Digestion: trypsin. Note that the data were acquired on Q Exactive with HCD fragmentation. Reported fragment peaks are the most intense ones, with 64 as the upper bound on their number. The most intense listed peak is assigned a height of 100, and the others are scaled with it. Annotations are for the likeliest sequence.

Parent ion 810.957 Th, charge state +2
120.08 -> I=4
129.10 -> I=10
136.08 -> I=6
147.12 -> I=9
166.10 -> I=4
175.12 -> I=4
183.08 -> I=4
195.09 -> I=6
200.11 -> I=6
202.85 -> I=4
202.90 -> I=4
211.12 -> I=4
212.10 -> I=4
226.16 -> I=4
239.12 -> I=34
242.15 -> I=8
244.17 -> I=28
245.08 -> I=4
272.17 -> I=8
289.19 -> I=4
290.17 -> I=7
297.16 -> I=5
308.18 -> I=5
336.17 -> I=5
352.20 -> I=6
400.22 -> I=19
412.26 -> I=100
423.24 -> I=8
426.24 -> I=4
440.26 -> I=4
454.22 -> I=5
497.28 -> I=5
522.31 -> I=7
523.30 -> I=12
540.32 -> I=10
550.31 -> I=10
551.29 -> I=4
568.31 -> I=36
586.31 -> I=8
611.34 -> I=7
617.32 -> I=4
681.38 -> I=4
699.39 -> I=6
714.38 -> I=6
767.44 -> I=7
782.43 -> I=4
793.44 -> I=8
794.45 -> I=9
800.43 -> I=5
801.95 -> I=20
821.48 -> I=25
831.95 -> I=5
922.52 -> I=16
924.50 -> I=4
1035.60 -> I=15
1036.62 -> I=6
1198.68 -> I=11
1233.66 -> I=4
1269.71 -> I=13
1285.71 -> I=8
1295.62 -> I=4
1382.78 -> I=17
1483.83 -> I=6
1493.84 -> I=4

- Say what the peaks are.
  175.12 y(1) +R, 611.34 y(5), 821.48 y(7) +PL, 922.52 y(8) +T, 1035.60 y(9) +L, 1198.68 y(10) +Y, 1269.71 y(11) +A, 1382.78 y(12) +I, 1483.83 y(13) +T, 239.12 b(2) +HT, 352.20 b(3) +I, 423.24 b(4) +A, 586.31 b(5) +Y, 699.39 b(6) +L, 800.43 b(7) +T, 681.38 b(6)-H2O, 782.43 b(7)-H2O, 211.12 a(2), 801.95 prec-H2O^2, 136.08 imm. Y

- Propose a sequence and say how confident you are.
  HTIAYLTPLPQPNR - 0.99